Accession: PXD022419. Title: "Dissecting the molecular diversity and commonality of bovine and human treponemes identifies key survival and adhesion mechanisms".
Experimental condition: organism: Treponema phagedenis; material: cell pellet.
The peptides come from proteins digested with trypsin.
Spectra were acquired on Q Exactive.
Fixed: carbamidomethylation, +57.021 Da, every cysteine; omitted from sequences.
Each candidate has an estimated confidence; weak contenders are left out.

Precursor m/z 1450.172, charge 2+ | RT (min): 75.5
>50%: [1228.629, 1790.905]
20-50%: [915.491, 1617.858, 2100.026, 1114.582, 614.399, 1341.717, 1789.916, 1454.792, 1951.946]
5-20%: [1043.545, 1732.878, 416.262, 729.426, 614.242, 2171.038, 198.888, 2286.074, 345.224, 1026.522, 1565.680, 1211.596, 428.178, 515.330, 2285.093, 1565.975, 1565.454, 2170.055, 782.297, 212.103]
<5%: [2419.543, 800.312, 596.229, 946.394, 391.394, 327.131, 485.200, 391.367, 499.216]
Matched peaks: 345.224 is y3+ +GIR, 416.262 is y4+ +A, 515.330 is y5+ +V, 614.399 is y6+ +V, 729.426 is y7+ +D, 915.491 is y9+ +GE, 1043.545 is y10+ +Q, 1114.582 is y11+ +A, 1228.629 is y12+ +N, 1341.717 is y13+ +I, 1454.792 is y14+ +L, 1617.858 is y15+ +Y, 1732.878 is y16+ +D, 1789.916 is y17+ +G, 2100.026 is y19+ +FY, 327.131 is b3+ +DPN, 428.178 is b4+ +T, 485.200 is b5+ +G, 614.242 is b6+ +E, 946.394 is b9+ +NAF, 1026.522 is y10-NH3+, 1211.596 is y12-NH3+, 596.229 is b6-H2O+, 782.297 is b8-NH3+, 212.103 is PN internal, 499.216 is PNTGE internal, 1790.905 is y17+ isotope
Putative IDs:
1. DPNTGENAFYGDYLINAQGEDVVAGIR via the M+1 peak	90%
PTMs: none; Chemical formula: C126H188N34O45; Calculated monoisotopic mass: 2897.3468 Da; Share of listed intensity explained: 84%; Bond coverage: 20 of 26; Measured neutral mass: 2898.329 Da (M+1 peak); Residues whose order the peaks leave open: D1-N3, N7-A8, G19-E20, G25-R27